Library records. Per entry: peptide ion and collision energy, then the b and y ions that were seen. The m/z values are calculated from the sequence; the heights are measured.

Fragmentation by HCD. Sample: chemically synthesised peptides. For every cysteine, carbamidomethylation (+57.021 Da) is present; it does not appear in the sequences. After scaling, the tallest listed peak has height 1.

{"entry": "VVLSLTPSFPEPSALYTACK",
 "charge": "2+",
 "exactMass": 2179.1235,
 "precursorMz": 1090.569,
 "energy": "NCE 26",
 "mz_values": [199.144, 307.143, 312.228, 378.181, 399.260, 479.228, 512.344, 613.392, 618.800, 642.292, 710.445, 755.376, 784.377, 797.477, 826.413, 834.901, 891.443, 934.959, 944.545, 991.501, 1010.498, 1139.540, 1170.641, 1236.593, 1383.661, 1470.693, 1567.746, 1668.794],
 "intensity_values": [0.100, 0.070, 0.090, 0.040, 0.150, 0.100, 0.150, 0.410, 0.020, 0.090, 0.020, 0.040, 0.340, 0.020, 0.030, 0.230, 0.010, 0.030, 0.080, 0.060, 0.190, 0.020, 0.020, 0.660, 0.090, 0.050, 1.000, 0.160],
 "ann": ["b2", "y2", "b3", "y3", "b4", "y4", "b5", "b6", "y11^2", "y5", "b7", "y6", "y14^2", "b8", "y7", "y15^2", "y16^2", "y17^2", "b9", "y18^2", "y9", "y10", "b11", "y11", "y12", "y13", "y14", "y15"]}

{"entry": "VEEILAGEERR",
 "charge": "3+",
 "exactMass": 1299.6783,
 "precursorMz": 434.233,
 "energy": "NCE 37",
 "mz_values": [166.114, 175.119, 229.118, 230.635, 323.667, 331.220, 358.161, 359.186, 415.728, 460.263, 472.270, 536.791, 589.305, 601.312, 646.327, 717.364, 830.448, 943.532],
 "intensity_values": [0.150, 1.000, 0.550, 0.170, 0.150, 0.300, 0.080, 0.500, 0.790, 0.140, 0.540, 0.690, 0.030, 0.460, 0.240, 0.370, 0.220, 0.040],
 "ann": ["y2^2", "y1", "b2", "y3^2", "y5^2", "y2", "b3", "y6^2", "y7^2", "y3", "y8^2", "y9^2", "y4", "y10^2", "y5", "y6", "y7", "y8"]}

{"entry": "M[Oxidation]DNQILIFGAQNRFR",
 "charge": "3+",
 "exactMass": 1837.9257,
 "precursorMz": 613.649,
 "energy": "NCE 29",
 "mz_values": [175.119, 263.070, 322.187, 377.113, 424.728, 498.262, 505.171, 554.804, 611.346, 618.255, 667.888, 731.917, 788.939, 846.452],
 "intensity_values": [0.030, 0.150, 0.010, 0.080, 0.080, 0.310, 0.090, 0.400, 1.000, 0.030, 0.540, 0.370, 0.360, 0.180],
 "ann": ["y1", "b2", "y2", "b3", "y7^2", "y8^2", "b4", "y9^2", "y10^2", "b5", "y11^2", "y12^2", "y13^2", "y14^2"]}

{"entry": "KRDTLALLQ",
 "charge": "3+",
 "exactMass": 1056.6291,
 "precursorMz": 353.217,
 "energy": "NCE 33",
 "mz_values": [147.076, 260.160, 285.203, 307.685, 343.203, 399.745, 501.278, 614.362, 658.413, 685.399, 798.483],
 "intensity_values": [0.939, 0.045, 0.030, 0.091, 0.288, 0.167, 0.045, 0.227, 0.091, 1.000, 0.561],
 "ann": ["y1", "y2", "b2", "b5^2", "b6^2", "b7^2", "b4", "b5", "y6", "b6", "b7"]}

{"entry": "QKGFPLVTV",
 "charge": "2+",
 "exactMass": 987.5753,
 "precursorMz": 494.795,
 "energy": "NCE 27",
 "mz_values": [118.086, 219.134, 279.655, 318.202, 336.197, 385.732, 436.255, 461.251, 528.339, 671.388, 770.456, 871.504],
 "intensity_values": [0.110, 1.000, 0.030, 0.040, 0.050, 0.100, 0.070, 0.060, 0.070, 0.230, 0.330, 0.050],
 "ann": ["y1", "y2", "b5^2", "y3", "b6^2", "b7^2", "b8^2", "b4", "y5", "b6", "b7", "b8"]}

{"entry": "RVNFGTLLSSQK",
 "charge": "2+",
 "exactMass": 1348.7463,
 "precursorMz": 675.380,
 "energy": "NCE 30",
 "mz_values": [147.113, 362.203, 449.235, 562.320, 788.441, 901.525, 988.557, 1075.589, 1203.648],
 "intensity_values": [0.600, 0.400, 0.400, 0.200, 0.800, 1.000, 0.600, 0.400, 0.600],
 "ann": ["y1", "y3", "y4", "y5", "b7", "b8", "b9", "b10", "b11"]}

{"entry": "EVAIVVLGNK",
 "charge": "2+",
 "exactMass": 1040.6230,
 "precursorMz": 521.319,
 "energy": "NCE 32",
 "mz_values": [147.113, 229.118, 261.156, 300.155, 318.177, 371.745, 413.239, 431.261, 512.308, 530.330, 611.376, 629.398, 742.482, 813.519],
 "intensity_values": [0.050, 0.290, 0.180, 0.230, 0.340, 0.010, 0.060, 0.470, 0.030, 0.590, 0.020, 1.000, 0.240, 0.530],
 "ann": ["y1", "b2", "y2", "b3", "y3", "y7^2", "b4", "y4", "b5", "y5", "b6", "y6", "y7", "y8"]}

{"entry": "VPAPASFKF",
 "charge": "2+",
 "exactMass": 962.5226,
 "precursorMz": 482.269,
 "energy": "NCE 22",
 "mz_values": [166.086, 197.128, 268.166, 294.181, 348.689, 384.208, 399.729, 432.734, 599.319, 670.356, 696.372, 767.409, 798.451, 864.461],
 "intensity_values": [0.070, 0.130, 0.140, 0.020, 0.080, 0.070, 0.030, 1.000, 0.020, 0.080, 0.350, 0.250, 0.050, 0.180],
 "ann": ["y1", "b2", "b3", "y2", "y6^2", "y7^2", "b8^2", "y8^2", "y5", "b7", "y6", "y7", "b8", "y8"]}

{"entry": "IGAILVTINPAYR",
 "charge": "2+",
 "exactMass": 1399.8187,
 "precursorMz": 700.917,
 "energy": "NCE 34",
 "mz_values": [171.113, 175.119, 242.150, 338.182, 355.234, 468.318, 506.272, 567.386, 620.315, 733.399, 834.447, 933.515, 1046.599, 1159.683, 1287.742],
 "intensity_values": [0.280, 0.080, 1.000, 0.020, 0.560, 0.070, 0.130, 0.010, 0.150, 0.150, 0.530, 0.490, 0.390, 0.040, 0.030],
 "ann": ["b2", "y1", "b3", "y2", "b4", "b5", "y4", "b6", "y5", "y6", "y7", "y8", "y9", "y10", "y12"]}

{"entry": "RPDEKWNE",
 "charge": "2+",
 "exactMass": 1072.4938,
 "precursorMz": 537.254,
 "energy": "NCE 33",
 "mz_values": [148.060, 254.161, 262.103, 369.188, 406.706, 448.183, 463.728, 498.231, 576.278, 626.326, 705.320, 812.405, 917.400, 926.448],
 "intensity_values": [0.200, 0.250, 0.520, 0.600, 0.390, 0.070, 0.420, 0.630, 0.050, 1.000, 0.110, 0.510, 0.050, 0.080],
 "ann": ["y1", "b2", "y2", "b3", "b6^2", "y3", "b7^2", "b4", "y4", "b5", "y5", "b6", "y7", "b7"]}

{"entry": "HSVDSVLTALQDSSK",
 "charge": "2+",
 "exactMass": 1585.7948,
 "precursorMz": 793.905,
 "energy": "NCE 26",
 "mz_values": [147.113, 225.098, 234.145, 321.177, 324.167, 420.217, 436.204, 439.194, 455.735, 512.277, 526.226, 564.262, 625.294, 677.346, 738.378, 748.384, 839.426, 849.431, 910.463, 962.515, 1023.547, 1061.584, 1148.616, 1151.605, 1263.643, 1266.632, 1353.664, 1362.711, 1440.697, 1449.743],
 "intensity_values": [0.100, 1.000, 0.100, 0.270, 0.290, 0.020, 0.190, 0.350, 0.020, 0.030, 0.140, 0.190, 0.310, 0.230, 0.310, 0.290, 0.180, 0.540, 0.170, 0.580, 0.190, 0.230, 0.380, 0.100, 0.520, 0.170, 0.070, 0.740, 0.040, 0.530],
 "ann": ["y1", "b2", "y2", "y3", "b3", "b8^2", "y4", "b4", "b9^2", "b10^2", "b5", "y5", "b6", "y6", "b7", "y7", "b8", "y8", "b9", "y9", "b10", "y10", "y11", "b11", "y12", "b12", "b13", "y13", "b14", "y14"]}

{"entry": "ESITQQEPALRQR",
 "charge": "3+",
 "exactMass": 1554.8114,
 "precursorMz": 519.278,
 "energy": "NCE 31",
 "mz_values": [175.119, 217.082, 303.178, 370.730, 435.251, 499.281, 563.310, 613.834, 670.376, 713.892, 740.453],
 "intensity_values": [0.030, 0.050, 0.010, 0.260, 0.140, 0.470, 0.410, 1.000, 0.210, 0.090, 0.030],
 "ann": ["y1", "b2", "y2", "y6^2", "y7^2", "y8^2", "y9^2", "y10^2", "y11^2", "y12^2", "y6"]}

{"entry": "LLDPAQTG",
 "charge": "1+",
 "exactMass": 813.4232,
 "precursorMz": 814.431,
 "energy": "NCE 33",
 "mz_values": [177.087, 227.175, 305.146, 342.202, 376.183, 439.255, 473.235, 510.292, 588.262, 638.351, 739.398],
 "intensity_values": [0.020, 0.100, 0.310, 0.320, 0.050, 0.090, 1.000, 0.210, 0.140, 0.220, 0.110],
 "ann": ["y2", "b2", "y3", "b3", "y4", "b4", "y5", "b5", "y6", "b6", "b7"]}